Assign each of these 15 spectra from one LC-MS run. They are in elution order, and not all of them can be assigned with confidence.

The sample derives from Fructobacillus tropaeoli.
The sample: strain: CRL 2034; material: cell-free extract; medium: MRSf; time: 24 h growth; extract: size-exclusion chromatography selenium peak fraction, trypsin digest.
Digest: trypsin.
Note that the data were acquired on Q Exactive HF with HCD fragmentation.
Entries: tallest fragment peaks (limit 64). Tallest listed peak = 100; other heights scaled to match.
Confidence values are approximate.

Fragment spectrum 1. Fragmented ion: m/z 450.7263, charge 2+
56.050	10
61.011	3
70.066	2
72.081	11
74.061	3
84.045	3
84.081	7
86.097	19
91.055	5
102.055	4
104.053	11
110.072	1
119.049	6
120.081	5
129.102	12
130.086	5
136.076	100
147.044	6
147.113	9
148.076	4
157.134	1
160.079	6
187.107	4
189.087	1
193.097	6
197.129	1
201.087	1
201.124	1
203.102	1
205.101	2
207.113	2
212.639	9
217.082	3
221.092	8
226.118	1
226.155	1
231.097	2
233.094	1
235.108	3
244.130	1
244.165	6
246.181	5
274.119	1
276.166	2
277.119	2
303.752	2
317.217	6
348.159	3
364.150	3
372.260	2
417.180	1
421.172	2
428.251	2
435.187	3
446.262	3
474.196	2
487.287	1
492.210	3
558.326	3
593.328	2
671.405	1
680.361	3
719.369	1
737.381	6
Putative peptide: YGSFEAVK
Conf.: 0.99
Competing matches: nothing close
Modified residues: none
Monoisotopic mass: 899.4389 Da
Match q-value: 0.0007
Precursor neutral mass: 899.438 Da
Specificity: one end was not made by the enzyme
Labelled peaks: immonium V (72.081), immonium E-H2O (84.045), immonium K-NH3 (84.081), immonium E (102.055), immonium F (120.081), y1-H2O (129.102), y1-NH3 (130.086), immonium Y (136.076), y1 (147.113), a2 (193.097), internal EA (201.087), internal SF-CO (207.113), b2 (221.092), internal SF (235.108), y2 (246.181), internal FE (277.119), y3 (317.217), internal SFE (364.150), internal GSFE (421.172), y4-H2O (428.251), internal SFEA (435.187), y4 (446.262), y5 (593.328), y6 (680.361), y7-H2O (719.369), y7 (737.381)

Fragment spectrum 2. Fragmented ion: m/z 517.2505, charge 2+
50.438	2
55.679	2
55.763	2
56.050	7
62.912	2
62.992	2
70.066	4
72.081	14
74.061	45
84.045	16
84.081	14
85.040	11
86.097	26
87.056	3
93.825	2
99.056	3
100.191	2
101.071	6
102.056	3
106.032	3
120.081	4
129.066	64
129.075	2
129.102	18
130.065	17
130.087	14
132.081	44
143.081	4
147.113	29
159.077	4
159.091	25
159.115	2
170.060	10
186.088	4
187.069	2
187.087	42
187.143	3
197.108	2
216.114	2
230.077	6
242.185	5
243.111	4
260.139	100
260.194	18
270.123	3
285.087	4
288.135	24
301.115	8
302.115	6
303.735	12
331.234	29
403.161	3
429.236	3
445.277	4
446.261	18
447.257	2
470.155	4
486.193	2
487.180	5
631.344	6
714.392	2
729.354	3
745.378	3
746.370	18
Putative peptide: TWDNAN(+0.98)ALK
Conf.: 0.95
Competing matches: nothing close
Modified residues: deamidation on N6
Monoisotopic mass: 1032.4876 Da
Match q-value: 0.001
Precursor neutral mass: 1032.486 Da
Labelled peaks: a1 (74.061), immonium K-NH3 (84.081), immonium L/I (86.097), immonium N (87.056), y1-H2O (129.102), y1-NH3 (130.087), y1 (147.113), immonium W (159.091), internal NA (186.088), internal DN (230.077), y2-H2O (242.185), a2 (260.139), y2 (260.194), b2-H2O (270.123), b2 (288.135), internal DNA (301.115), internal WD (302.115), y3 (331.234), b3 (403.161), y4-NH3 (429.236), y4 (446.261), y6 (631.344), y7 (746.370)

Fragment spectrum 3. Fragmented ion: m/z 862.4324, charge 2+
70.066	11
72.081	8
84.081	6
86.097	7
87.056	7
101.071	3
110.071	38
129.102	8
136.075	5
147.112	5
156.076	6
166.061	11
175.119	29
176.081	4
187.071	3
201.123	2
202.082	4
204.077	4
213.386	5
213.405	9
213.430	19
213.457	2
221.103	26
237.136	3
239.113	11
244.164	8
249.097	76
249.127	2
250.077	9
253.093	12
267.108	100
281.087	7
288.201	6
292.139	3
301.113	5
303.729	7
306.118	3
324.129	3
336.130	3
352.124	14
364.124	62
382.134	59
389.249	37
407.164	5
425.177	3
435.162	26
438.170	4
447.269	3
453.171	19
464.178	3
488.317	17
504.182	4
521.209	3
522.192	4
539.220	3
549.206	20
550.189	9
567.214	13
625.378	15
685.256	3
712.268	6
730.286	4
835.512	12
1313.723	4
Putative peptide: EHDANYSAPLHVTLR at M+1
Conf.: 0.99
Competing matches: nothing close
Modified residues: none
Monoisotopic mass: 1721.8485 Da
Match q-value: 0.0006
Precursor neutral mass: 1722.850 Da (M+1 peak)
Labelled peaks: immonium P (70.066), immonium V (72.081), immonium L/I (86.097), immonium N (87.056), immonium H (110.071), immonium Y (136.075), y1 (175.119), internal DA (187.071), internal VT (201.123), internal HV (237.136), a2 (239.113), b2-H2O (249.097), internal HD (253.093), b2 (267.108), y2 (288.201), internal DAN (301.113), internal HDA (324.129), b3-H2O (364.124), b3 (382.134), y3 (389.249), a4 (425.177), b4-H2O (435.162), internal HDAN (438.170), internal PLHV (447.269), b4 (453.171), internal DANY (464.178), y4 (488.317), a5 (539.220), b5-H2O (549.206), b5-NH3 (550.189), b5 (567.214), y5 (625.378), b6-H2O (712.268), y7 (835.512)

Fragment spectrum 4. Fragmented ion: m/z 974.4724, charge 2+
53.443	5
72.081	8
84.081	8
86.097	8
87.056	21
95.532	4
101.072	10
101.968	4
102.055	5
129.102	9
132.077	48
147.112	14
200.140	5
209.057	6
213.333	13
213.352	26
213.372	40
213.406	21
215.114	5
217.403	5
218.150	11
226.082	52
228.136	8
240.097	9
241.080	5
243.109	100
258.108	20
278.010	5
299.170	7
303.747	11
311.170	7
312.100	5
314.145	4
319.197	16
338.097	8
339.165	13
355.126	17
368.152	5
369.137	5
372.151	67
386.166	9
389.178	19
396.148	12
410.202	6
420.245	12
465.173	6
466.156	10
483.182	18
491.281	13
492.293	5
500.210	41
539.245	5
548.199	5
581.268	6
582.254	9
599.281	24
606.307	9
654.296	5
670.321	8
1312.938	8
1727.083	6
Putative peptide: NQEQVALQTVDDDATTAK at M+1
Conf.: 0.99
Competing matches: nothing close
Modified residues: none
Monoisotopic mass: 1945.9229 Da
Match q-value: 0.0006
Precursor neutral mass: 1946.930 Da (M+1 peak)
Labelled peaks: immonium V (72.081), immonium K-NH3 (84.081), immonium L/I (86.097), a1 (87.056), immonium Q (101.072), immonium E (102.055), y1-H2O (129.102), y1 (147.112), y2-H2O (200.140), a2 (215.114), y2 (218.150), b2-NH3 (226.082), internal QV (228.136), internal QE-H2O (240.097), b2 (243.109), internal QE (258.108), internal QVA (299.170), y3 (319.197), b3-NH3 (355.126), b3 (372.151), internal QEQ (386.166), y4 (420.245), b4-NH3 (483.182), y5 (491.281), b4 (500.210), b5-H2O (581.268), b5-NH3 (582.254), b5 (599.281), y6 (606.307), b6 (670.321)

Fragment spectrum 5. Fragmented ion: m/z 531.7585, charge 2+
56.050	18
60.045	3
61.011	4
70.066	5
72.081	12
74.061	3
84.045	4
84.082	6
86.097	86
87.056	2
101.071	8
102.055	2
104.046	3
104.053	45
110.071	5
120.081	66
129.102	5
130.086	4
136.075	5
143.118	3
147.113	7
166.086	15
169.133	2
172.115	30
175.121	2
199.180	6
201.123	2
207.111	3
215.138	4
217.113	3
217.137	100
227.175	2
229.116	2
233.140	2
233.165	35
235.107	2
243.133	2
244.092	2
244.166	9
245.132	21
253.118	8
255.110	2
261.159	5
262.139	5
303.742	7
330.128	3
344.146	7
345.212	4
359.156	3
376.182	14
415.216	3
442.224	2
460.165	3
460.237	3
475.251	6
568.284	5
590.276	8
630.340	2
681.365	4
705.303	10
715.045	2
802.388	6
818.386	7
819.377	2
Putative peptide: MLLDDVNDK
Conf.: 0.99
Competing matches: nothing close
Modified residues: none
Monoisotopic mass: 1061.5063 Da
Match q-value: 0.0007
Precursor neutral mass: 1061.502 Da
Specificity: one end was not made by the enzyme
Labelled peaks: immonium V (72.081), immonium K-NH3 (84.082), immonium L/I (86.097), immonium N (87.056), immonium M (104.053), y1-H2O (129.102), y1-NH3 (130.086), y1 (147.113), internal LL-CO (199.180), internal LD-CO (201.123), a2 (217.137), internal LL (227.175), internal LD (229.116), b2 (245.132), y2 (262.139), internal DDV (330.128), y6-H2O++ (344.146), y3-NH3 (359.156), y3 (376.182), y4 (475.251), y5 (590.276), y6 (705.303), y7 (818.386)

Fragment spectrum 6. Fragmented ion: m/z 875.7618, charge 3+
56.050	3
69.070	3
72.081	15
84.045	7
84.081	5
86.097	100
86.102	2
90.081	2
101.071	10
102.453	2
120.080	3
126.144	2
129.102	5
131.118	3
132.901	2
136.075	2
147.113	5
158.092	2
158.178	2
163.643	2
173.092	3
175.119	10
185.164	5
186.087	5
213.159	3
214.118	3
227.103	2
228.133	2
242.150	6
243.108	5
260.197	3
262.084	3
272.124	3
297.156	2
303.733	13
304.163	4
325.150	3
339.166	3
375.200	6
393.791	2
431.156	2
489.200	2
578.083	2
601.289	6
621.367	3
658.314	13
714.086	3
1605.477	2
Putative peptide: VISAHLEDDSLIQGGVM(+15.99)NAGPEAER at M+1
Conf.: 0.90
Competing matches: nothing close
Modified residues: oxidation on M17
Monoisotopic mass: 2623.2548 Da
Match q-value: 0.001
Precursor neutral mass: 2624.264 Da (M+1 peak)
Labelled peaks: immonium V (72.081), immonium E-H2O (84.045), immonium L/I (86.097), immonium Q (101.071), y1-NH3 (158.092), y1 (175.119), a2 (185.164), internal QG (186.087), b2 (213.159), internal GGV (214.118), internal PE (227.103), internal IQ (242.150), internal QGG (243.108), internal M(+15.99)N (262.084), y2 (304.163), y3 (375.200), y5 (601.289), b6 (621.367), y6 (658.314)

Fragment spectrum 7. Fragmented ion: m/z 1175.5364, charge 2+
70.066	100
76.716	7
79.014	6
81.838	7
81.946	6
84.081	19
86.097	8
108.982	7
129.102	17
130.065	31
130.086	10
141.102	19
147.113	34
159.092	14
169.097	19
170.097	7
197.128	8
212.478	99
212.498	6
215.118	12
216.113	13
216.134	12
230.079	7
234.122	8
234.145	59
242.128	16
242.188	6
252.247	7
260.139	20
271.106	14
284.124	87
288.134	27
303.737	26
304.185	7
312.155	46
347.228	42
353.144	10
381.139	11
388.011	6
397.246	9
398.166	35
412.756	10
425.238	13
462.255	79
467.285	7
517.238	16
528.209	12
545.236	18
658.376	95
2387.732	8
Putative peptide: WTPADNFSGATDENGQPVDLSK at M+1
Conf.: 0.85
Competing matches: nothing close
Modified residues: none
Monoisotopic mass: 2348.0557 Da
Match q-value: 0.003
Precursor neutral mass: 2349.058 Da (M+1 peak)
Labelled peaks: immonium P (70.066), immonium K-NH3 (84.081), immonium L/I (86.097), y1-H2O (129.102), y1-NH3 (130.086), internal PA-CO (141.102), y1 (147.113), immonium W (159.092), internal PA (169.097), internal PV (197.128), y2-H2O (216.134), internal DN (230.079), y2 (234.145), a2 (260.139), internal PAD (284.124), b2 (288.134), internal PVD (312.155), y3 (347.228), internal PADN (398.166), internal PVDL (425.238), y4 (462.255), internal PADNF (545.236), y6 (658.376)

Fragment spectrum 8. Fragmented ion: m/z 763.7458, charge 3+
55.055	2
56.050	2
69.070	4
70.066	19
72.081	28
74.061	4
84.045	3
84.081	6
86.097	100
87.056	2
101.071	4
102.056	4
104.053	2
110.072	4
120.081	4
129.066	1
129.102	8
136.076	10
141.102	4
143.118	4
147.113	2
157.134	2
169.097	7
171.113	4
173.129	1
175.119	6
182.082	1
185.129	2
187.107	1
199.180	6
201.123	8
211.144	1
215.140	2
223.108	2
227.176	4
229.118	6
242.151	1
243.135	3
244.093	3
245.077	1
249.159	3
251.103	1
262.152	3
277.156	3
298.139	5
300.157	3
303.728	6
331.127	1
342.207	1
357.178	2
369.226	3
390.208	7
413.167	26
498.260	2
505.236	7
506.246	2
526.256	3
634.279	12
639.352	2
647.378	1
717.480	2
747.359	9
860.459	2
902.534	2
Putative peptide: KYLLEVGVPAEDIILEDQSR at M+2
Conf.: 0.90
Competing matches: nothing close
Modified residues: none
Monoisotopic mass: 2286.2107 Da
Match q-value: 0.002
Precursor neutral mass: 2288.216 Da (M+2 peak)
Labelled peaks: immonium P (70.066), immonium V (72.081), immonium E-H2O (84.045), immonium K-NH3 (84.081), immonium L/I (86.097), immonium Q (101.071), immonium E (102.056), immonium Y (136.076), internal PA-CO (141.102), internal PA (169.097), y1 (175.119), internal LL-CO (199.180), internal EV-CO (201.123), internal LE-CO (215.140), internal LL (227.176), internal EV (229.118), internal LE (243.135), internal DQ (244.093), internal ED (245.077), internal YL-CO (249.159), y2 (262.152), internal YL (277.156), internal PAE (298.139), internal DQS (331.127), y3 (390.208), internal PAED (413.167), y4 (505.236), y5 (634.279), b5 (647.378), y6 (747.359), y7 (860.459), b8 (902.534)

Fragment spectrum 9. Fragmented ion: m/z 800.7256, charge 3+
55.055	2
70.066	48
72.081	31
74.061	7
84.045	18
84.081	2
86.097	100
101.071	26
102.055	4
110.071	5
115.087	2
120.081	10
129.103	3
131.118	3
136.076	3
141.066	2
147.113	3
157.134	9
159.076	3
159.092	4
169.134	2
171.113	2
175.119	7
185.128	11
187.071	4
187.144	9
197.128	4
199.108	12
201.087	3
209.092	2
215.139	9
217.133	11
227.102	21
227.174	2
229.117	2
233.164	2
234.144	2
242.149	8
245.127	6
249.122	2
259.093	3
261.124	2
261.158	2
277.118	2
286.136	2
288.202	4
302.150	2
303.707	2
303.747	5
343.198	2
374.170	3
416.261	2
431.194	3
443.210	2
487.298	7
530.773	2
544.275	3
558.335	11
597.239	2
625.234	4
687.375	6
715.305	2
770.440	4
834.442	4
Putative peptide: ADWDHPYITLQPEFEAAQLR
Conf.: 0.98
Competing matches: nothing close
Modified residues: none
Monoisotopic mass: 2399.1546 Da
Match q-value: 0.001
Precursor neutral mass: 2399.155 Da
Specificity: one end was not made by the enzyme
Labelled peaks: immonium P (70.066), immonium T (74.061), immonium E-H2O (84.045), immonium L/I (86.097), immonium Q (101.071), immonium E (102.055), immonium H (110.071), immonium F (120.081), immonium Y (136.076), a2 (159.076), immonium W (159.092), y1 (175.119), b2 (187.071), internal IT-CO (187.144), internal IT-H2O (197.128), internal PE-CO (199.108), internal EA (201.087), internal PE-H2O (209.092), internal IT (215.139), internal PE (227.102), internal LQ (242.149), internal EF-CO (249.122), internal PY (261.124), internal EF (277.118), y2 (288.202), internal TLQ (343.198), internal PEF (374.170), y3 (416.261), y4 (487.298), y9++ (530.773), y5 (558.335), a5 (597.239), b5 (625.234), y6 (687.375), y7 (834.442)

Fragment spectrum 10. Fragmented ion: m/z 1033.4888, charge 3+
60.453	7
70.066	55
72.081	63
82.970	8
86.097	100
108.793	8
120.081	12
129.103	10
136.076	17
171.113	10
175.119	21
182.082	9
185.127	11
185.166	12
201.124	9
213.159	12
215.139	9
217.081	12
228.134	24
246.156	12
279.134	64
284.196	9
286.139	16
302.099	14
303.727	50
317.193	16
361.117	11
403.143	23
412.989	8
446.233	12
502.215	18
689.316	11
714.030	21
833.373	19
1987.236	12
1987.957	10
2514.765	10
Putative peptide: TDGEVFGAYSHMGGSISALAVLTGSNEEAAR at M+1
Conf.: 0.90
Competing matches: nothing close
Modified residues: none
Monoisotopic mass: 3096.4458 Da
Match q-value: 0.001
Precursor neutral mass: 3097.445 Da (M+1 peak)
Labelled peaks: immonium V (72.081), immonium L/I (86.097), immonium F (120.081), immonium Y (136.076), internal AV (171.113), y1 (175.119), internal AL (185.127), internal VL-CO (185.166), internal SI (201.124), internal VL (213.159), internal LT (215.139), b2 (217.081), y2 (246.156), y5-H2O++ (279.134), internal LAV (284.196), internal GEV (286.139), internal DGE (302.099), y3 (317.193), b4 (403.143), y4 (446.233), b5 (502.215), y6 (689.316), y8 (833.373)

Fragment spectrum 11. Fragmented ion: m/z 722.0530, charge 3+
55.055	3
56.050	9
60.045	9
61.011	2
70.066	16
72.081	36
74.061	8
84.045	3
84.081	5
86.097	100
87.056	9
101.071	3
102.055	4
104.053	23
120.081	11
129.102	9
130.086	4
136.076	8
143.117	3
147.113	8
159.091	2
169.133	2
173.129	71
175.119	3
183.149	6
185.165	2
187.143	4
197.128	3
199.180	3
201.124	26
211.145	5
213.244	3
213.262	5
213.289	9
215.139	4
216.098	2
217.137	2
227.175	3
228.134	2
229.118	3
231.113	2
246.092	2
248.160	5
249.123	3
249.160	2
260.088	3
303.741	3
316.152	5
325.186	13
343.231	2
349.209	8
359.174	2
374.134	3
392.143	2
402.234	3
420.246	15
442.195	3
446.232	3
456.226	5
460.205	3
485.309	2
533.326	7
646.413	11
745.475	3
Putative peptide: SLDGSPINMLSSNTVLIATTK at M+2
Conf.: 0.98
Competing matches: nothing close
Modified residues: none
Monoisotopic mass: 2161.1300 Da
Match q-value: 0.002
Precursor neutral mass: 2163.137 Da (M+2 peak)
Labelled peaks: a1 (60.045), immonium P (70.066), immonium V (72.081), y1++ (74.061), immonium K-NH3 (84.081), immonium L/I (86.097), immonium N (87.056), immonium M (104.053), y1-H2O (129.102), y1-NH3 (130.086), y1 (147.113), a2 (173.129), internal PI-CO (183.149), internal LI-CO (199.180), b2 (201.124), internal PI (211.145), internal NT (216.098), internal LI (227.175), internal IN (228.134), internal LD (229.118), internal NM (246.092), y2 (248.160), internal DGS (260.088), b3 (316.152), internal PIN (325.186), y3 (349.209), internal INM (359.174), y4-H2O (402.234), y4 (420.246), b5-H2O (442.195), internal PINM (456.226), b5 (460.205), y5 (533.326), y6 (646.413), y7 (745.475)

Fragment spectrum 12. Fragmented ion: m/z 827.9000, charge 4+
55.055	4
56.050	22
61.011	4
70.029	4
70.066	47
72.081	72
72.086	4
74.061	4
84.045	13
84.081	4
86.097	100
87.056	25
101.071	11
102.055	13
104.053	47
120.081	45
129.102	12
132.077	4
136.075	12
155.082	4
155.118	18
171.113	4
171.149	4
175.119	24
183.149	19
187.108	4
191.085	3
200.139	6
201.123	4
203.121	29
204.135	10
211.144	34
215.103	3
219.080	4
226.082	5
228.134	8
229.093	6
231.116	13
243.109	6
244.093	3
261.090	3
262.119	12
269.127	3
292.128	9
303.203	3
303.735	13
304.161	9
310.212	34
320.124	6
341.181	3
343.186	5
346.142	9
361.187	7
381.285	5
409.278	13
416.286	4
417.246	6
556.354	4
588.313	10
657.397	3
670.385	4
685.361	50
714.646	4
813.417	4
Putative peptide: VMDSTASSLSMENNMPLVVFNLNQPGNIER at M+1
Conf.: 0.80
Competing matches: nothing close
Precursor neutral mass: 3307.571 Da (M+1 peak)
Labelled peaks: immonium P (70.066), immonium V (72.081), immonium T (74.061), immonium E-H2O (84.045), immonium L/I (86.097), immonium N (87.056), immonium Q (101.071), immonium E (102.055), immonium M (104.053), immonium F (120.081), internal PG (155.082), y1 (175.119), internal PL-CO (183.149), internal SM-CO (191.085), internal NL-CO (200.139), internal SL (201.123), a2 (203.121), internal PL (211.144), internal SM (219.080), internal EN-H2O (226.082), internal NL (228.134), internal NN (229.093), b2 (231.116), internal NQ (243.109), internal EN (244.093), internal ME (261.090), internal FN (262.119), y2 (304.161), internal PLV (310.212), y6++ (343.186), b3 (346.142), internal VFN (361.187), internal PLVV (409.278), y3 (417.246), y5 (588.313), y6 (685.361), y7 (813.417)

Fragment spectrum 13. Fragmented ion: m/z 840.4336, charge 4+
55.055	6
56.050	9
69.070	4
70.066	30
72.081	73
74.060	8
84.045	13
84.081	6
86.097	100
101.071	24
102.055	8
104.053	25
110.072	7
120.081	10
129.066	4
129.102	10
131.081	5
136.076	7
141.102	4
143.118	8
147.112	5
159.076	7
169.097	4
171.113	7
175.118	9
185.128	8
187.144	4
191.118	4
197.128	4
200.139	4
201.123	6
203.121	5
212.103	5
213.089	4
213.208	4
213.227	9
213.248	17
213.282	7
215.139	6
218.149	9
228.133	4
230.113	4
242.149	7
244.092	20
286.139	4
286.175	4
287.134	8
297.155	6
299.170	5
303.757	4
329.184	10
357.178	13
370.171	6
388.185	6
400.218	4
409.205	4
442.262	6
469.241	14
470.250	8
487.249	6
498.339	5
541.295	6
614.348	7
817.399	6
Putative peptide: SAQTVVAAETM(+15.99)VQDDVTALTLGQPAQTPVAEAK at M+2
Conf.: 0.60
Competing matches: nothing close
Precursor neutral mass: 3357.705 Da (M+2 peak)
Labelled peaks: immonium P (70.066), immonium V (72.081), y1++ (74.060), immonium E-H2O (84.045), immonium K-NH3 (84.081), immonium L/I (86.097), immonium Q (101.071), immonium E (102.055), immonium M (104.053), y1-H2O (129.102), a2 (131.081), internal PA-CO (141.102), internal VA-CO (143.118), y1 (147.112), b2 (159.076), internal PA (169.097), internal VA (171.113), internal AL (185.128), internal LT-CO (187.144), internal PV (197.128), y2-H2O (200.139), y2-NH3 (201.123), internal QT-H2O (212.103), internal LT (215.139), y2 (218.149), internal VQ (228.133), internal QT (230.113), internal VAA (242.149), internal QD (244.092), internal TAL (286.175), b3 (287.134), internal QPA (297.155), y6-NH3++ (299.170), y3-H2O (329.184), b4-H2O (370.171), b4 (388.185), y4-H2O (400.218), b5-H2O (469.241), b5 (487.249), y6 (614.348)

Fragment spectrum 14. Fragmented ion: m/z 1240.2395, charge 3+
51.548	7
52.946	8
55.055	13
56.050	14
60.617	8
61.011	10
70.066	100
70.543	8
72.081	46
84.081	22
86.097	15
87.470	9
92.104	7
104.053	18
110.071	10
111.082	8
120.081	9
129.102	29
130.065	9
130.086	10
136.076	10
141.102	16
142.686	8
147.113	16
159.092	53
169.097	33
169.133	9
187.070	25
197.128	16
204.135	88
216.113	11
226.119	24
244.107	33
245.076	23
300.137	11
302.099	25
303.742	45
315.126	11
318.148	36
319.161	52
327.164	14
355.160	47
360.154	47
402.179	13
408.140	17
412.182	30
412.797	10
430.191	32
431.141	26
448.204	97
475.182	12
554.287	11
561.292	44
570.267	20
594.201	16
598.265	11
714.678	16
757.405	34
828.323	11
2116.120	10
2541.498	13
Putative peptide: DADEYVALLSHVDVMPAGEGWETDPFDPVIEDGK at M+2
Conf.: 0.90
Competing matches: nothing close
Modified residues: none
Monoisotopic mass: 3715.6876 Da
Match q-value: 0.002
Precursor neutral mass: 3717.697 Da (M+2 peak)
Labelled peaks: immonium P (70.066), immonium V (72.081), immonium K-NH3 (84.081), immonium L/I (86.097), immonium M (104.053), immonium H (110.071), immonium F (120.081), y1-H2O (129.102), y1-NH3 (130.086), immonium Y (136.076), internal PA-CO (141.102), y1 (147.113), immonium W (159.092), internal PA (169.097), internal PV-CO (169.133), b2 (187.070), internal PV (197.128), y2 (204.135), internal GW-CO (216.113), internal PAG (226.119), internal GW (244.107), internal DE (245.076), internal MPA (300.137), b3 (302.099), y3 (319.161), internal PAGE (355.160), internal DPF (360.154), internal DEY (408.140), internal PAGEG (412.182), y4-H2O (430.191), b4 (431.141), y4 (448.204), internal DPFD (475.182), y5 (561.292), b5 (594.201), internal PAGEGW (598.265), y7 (757.405)

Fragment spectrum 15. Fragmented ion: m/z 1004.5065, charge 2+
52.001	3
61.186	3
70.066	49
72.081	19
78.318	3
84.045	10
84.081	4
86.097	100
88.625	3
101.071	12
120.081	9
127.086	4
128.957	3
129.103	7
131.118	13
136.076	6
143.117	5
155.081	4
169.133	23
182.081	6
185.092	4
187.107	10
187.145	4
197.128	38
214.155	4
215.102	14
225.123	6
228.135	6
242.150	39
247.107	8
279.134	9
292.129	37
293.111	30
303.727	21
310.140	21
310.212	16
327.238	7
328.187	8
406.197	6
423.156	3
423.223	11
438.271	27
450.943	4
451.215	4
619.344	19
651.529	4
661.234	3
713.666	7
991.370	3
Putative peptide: DVINGNTAATFGDLPVLQY
Conf.: 0.80
Competing matches: nothing close
Precursor neutral mass: 2006.998 Da
Labelled peaks: immonium P (70.066), immonium V (72.081), immonium Q-NH3 (84.045), immonium L/I (86.097), immonium Q (101.071), immonium F (120.081), immonium Y (136.076), internal PV-CO (169.133), y1 (182.081), a2 (187.107), internal PV (197.128), internal LQ-CO (214.155), b2 (215.102), internal IN (228.135), internal LQ (242.150), y2-H2O (292.129), y2-NH3 (293.111), y2 (310.140), internal LPV (310.212), b3 (328.187), y3-NH3 (406.197), y3 (423.223), internal PVLQ (438.271), y5 (619.344)